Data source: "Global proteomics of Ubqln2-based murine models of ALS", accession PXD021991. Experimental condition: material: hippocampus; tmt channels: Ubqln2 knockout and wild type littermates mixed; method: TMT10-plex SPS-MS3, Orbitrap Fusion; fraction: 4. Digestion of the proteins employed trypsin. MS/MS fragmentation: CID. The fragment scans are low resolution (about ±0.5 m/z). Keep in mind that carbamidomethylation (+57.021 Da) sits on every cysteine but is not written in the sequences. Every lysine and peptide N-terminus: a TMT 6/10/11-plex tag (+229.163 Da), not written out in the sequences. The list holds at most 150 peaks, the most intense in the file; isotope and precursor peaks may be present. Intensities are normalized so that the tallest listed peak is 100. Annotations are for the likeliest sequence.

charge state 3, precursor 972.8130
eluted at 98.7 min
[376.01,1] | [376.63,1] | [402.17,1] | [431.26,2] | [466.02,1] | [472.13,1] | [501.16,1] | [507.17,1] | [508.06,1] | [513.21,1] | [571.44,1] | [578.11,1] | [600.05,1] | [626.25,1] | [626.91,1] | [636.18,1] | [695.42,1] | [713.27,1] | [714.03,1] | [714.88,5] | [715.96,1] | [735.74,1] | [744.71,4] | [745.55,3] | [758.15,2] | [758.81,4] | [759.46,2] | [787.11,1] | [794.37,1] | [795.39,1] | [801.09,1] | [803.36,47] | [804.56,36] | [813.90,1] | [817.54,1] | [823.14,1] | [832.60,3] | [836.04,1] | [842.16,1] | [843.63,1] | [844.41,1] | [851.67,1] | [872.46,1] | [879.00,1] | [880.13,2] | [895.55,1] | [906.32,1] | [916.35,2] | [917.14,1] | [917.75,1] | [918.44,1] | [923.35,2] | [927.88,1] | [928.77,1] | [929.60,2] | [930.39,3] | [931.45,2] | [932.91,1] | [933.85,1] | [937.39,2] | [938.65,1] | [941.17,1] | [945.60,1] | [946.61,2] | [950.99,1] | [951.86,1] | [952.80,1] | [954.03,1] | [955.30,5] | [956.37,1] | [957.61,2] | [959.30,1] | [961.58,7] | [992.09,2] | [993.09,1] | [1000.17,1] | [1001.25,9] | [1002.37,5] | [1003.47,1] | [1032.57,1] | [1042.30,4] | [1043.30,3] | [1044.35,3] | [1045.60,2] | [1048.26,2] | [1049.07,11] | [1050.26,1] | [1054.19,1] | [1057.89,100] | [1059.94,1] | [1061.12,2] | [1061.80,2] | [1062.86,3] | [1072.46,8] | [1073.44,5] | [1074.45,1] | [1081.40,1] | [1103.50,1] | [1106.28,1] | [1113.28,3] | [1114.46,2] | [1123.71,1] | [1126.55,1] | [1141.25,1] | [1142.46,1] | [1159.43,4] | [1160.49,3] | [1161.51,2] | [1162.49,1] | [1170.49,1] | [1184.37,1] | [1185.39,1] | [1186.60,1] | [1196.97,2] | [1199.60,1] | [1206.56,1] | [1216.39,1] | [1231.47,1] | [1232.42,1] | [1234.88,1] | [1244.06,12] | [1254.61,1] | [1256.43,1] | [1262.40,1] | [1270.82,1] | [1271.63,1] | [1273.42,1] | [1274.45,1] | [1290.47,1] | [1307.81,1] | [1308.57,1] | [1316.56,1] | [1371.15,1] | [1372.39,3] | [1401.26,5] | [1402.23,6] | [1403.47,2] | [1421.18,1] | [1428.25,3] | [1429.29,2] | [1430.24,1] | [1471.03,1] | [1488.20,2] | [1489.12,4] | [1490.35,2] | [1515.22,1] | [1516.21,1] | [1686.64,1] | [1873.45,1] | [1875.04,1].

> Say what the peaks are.
714.88 -> y12^2+ | 744.71 -> b13^2+ | 758.15 -> y13^2+ | 803.36 -> y6 | 923.35 -> y17^2+ | 930.39 -> b6 | 931.45 -> b6 13C | 1001.25 -> b7 or b18^2+ | 1057.89 -> b19^2+ | 1072.46 -> b8 | 1073.44 -> b8 13C | 1159.43 -> b9 | 1160.49 -> b9 13C | 1244.06 -> y23^2+

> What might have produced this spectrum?
EAEEELAASGGQSPTGEQIPQFQQR [99%]

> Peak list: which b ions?
b6, b8, b9, b13 and b19.

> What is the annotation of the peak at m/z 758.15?
m/z 758.15, ion y13^2+, the last 13 residues (SPTGEQIPQFQQR), charge 2+.